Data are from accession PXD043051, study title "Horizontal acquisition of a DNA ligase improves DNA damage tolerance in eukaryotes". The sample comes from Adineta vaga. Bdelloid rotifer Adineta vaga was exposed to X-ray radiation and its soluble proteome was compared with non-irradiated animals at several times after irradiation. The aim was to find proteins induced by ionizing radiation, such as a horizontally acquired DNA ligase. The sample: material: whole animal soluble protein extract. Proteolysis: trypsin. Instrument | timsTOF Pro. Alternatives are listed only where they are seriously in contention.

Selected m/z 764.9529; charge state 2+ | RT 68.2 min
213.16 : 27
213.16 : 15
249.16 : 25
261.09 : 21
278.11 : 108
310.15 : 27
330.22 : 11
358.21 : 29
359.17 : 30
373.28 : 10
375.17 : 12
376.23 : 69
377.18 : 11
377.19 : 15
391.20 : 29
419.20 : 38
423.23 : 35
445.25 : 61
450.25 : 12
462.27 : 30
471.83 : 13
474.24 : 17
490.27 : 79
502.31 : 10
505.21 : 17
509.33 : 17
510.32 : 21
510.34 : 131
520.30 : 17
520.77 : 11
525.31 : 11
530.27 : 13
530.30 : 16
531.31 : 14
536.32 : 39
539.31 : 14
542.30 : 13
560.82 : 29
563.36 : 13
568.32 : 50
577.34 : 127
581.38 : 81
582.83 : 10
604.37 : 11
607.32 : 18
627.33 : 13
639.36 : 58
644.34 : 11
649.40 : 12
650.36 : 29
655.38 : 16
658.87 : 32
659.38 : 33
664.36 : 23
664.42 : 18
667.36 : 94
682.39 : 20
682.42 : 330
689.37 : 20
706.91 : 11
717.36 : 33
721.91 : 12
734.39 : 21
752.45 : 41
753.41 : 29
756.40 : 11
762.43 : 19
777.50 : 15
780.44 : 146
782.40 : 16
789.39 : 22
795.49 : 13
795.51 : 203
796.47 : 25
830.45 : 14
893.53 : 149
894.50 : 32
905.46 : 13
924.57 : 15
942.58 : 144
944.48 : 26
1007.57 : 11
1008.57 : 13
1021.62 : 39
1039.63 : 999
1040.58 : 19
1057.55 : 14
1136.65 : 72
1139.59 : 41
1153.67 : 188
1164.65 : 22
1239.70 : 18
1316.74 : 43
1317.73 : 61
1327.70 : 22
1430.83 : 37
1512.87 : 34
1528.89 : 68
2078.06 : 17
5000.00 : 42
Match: VLYNPFITAHLIK (confidence 99%)
Elemental formula: C75H117N17O17
Calculated mass: 1527.8813 Da
Precursor mass error: +6.5 ppm
Matched intensity: 68%
Peaks accounted for: y3 (373.28), y4 (510.34), y5 (581.38), y6 (682.42), y7 (795.51), y8 (942.58), y9 (1039.63), y10 (1153.67), y10++ (577.34), y11 (1316.74), y11++ (658.87), b2 (213.16), b3 (376.23), b4 (490.27), b6 (734.39), y6-H2O (664.42), y7-H2O (777.50), y8-H2O (924.57), y9-H2O (1021.62), y10-NH3 (1136.65), y11-NH3++ (650.36), y12-NH3++ (706.91), b3-H2O (358.21), b6-NH3 (717.36), b7-NH3 (830.45), b10-NH3 (1139.59), a4 (462.27), parent (1528.89), internal-YN (278.11), internal-TAH (310.15), internal-NPF (359.17), internal-LYN (391.20), internal-ITAH (423.23), internal-PFITA (530.30), internal-PFITAH (667.36), y11++ 13C (659.38), y11 13C (1317.73)